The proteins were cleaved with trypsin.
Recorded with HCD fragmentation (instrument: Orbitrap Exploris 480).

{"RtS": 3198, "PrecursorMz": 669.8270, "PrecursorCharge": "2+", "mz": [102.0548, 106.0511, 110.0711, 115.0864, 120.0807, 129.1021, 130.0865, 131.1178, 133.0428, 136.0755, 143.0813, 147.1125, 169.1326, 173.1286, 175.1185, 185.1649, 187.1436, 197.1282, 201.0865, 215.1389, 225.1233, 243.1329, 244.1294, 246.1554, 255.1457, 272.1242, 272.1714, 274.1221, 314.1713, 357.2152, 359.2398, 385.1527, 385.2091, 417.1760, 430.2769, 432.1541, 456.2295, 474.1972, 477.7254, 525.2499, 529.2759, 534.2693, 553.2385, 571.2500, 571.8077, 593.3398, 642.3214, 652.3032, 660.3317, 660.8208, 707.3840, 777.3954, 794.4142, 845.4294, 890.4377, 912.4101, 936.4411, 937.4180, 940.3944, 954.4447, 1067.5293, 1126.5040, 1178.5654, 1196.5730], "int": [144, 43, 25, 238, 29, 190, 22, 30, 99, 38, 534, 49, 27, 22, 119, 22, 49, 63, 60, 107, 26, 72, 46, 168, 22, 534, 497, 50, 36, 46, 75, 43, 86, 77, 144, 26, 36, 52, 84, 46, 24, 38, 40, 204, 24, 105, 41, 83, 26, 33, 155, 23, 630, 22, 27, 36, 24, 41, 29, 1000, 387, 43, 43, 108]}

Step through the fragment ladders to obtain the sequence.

The precursor is at m/z 669.8270, its charge is 2+, and its neutral mass is 1337.639 Da.

With water plus a proton (19.018) as the starting point, the y ladder from the C-terminus reads:
y1 175.1185: +156.1007 = R
y2 246.1554: +71.0369 = A
y3 359.2398: +113.0844 = L/I
y4 430.2769: +71.0371 = A
y5 593.3398: +163.0629 = Y
y6 707.3840: +114.0442 = N
y7 794.4142: +87.0302 = S
y8 954.4447: +160.0305 = C(+57.02)
y9 1067.5293: +113.0846 = L/I
y10 1196.5730: +129.0437 = E
Beyond the last y ion, up to the whole peptide (MH+): 142.07 = perhaps A + A

b series, N-terminal end first, starting from the mass of a proton (1.007):
b2 143.0813: +142.0740 = perhaps A + A
b3 272.1242: +129.0429 = E
b4 385.2091: +113.0849 = L/I

The steps fix <142.0740>ELC[+57.0215]SNYALAR, where a mass stands for residues that they leave open. I and L are not distinguished.

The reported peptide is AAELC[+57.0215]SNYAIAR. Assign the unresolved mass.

AA accounts for the 142.0740 gap (calc. 142.074).
Whole peptide: calculated 1337.640 Da, measured 1337.639.

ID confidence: confident
Fragment assignments:
102.0548 imm. E
115.0864 a(2)
133.0428 imm. C(cam)
136.0755 imm. Y
143.0813 b(2)
175.1185 y(1)
201.0865 AE internal
215.1389 EL-CO internal
225.1233 EL-H2O internal
243.1329 EL internal
244.1294 a(3)
246.1554 y(2)
272.1242 b(3)
274.1221 LC[+57.0215] internal
314.1713 AEL internal
357.2152 a(4)
359.2398 y(3)
385.2091 b(4)
430.2769 y(4)
477.7254 y(8) 2+
534.2693 y(9) 2+
593.3398 y(5)
660.8208 precursor-H2O 2+
707.3840 y(6)
777.3954 y(7)-NH3
794.4142 y(7)
936.4411 y(8)-H2O
937.4180 y(8)-NH3
954.4447 y(8)
1067.5293 y(9)
1178.5654 y(10)-H2O
1196.5730 y(10)